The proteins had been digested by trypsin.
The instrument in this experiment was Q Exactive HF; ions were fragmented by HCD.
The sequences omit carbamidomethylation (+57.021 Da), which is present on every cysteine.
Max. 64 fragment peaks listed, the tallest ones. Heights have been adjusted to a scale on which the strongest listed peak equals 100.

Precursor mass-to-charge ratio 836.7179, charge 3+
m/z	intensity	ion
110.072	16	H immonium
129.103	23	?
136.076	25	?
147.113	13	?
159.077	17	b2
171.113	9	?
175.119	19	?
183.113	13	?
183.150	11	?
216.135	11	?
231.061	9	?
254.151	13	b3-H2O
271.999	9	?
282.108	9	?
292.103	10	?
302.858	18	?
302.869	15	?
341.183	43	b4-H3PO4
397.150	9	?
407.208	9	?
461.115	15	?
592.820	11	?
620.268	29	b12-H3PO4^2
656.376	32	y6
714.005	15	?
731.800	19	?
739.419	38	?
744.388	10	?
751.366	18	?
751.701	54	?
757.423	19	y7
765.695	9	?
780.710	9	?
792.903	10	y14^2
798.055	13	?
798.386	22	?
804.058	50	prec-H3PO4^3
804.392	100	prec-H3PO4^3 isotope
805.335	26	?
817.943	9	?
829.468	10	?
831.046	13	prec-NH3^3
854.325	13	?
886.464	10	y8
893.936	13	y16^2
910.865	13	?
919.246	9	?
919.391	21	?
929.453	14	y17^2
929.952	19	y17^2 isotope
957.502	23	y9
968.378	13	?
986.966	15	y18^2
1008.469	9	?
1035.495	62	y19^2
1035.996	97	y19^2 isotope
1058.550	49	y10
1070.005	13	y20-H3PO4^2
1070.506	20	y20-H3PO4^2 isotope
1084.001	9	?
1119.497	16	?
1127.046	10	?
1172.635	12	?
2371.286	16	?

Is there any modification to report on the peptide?
Yes, specifically phosphorylation on S4.

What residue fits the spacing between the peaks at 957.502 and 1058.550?
Here the gap is 101.048, a match for threonine (T) with its residue mass of 101.048.

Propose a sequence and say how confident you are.
#1 ASLS(ph)PDASDFEHITAETPSRPLS, 99%

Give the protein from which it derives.
Cytospin-B (SPECC1, Q5M775), residues 322 to 344.

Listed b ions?
b2.

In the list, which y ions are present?
y6, y7, y8, y9, y10, y14, y16, y17, y18 and y19.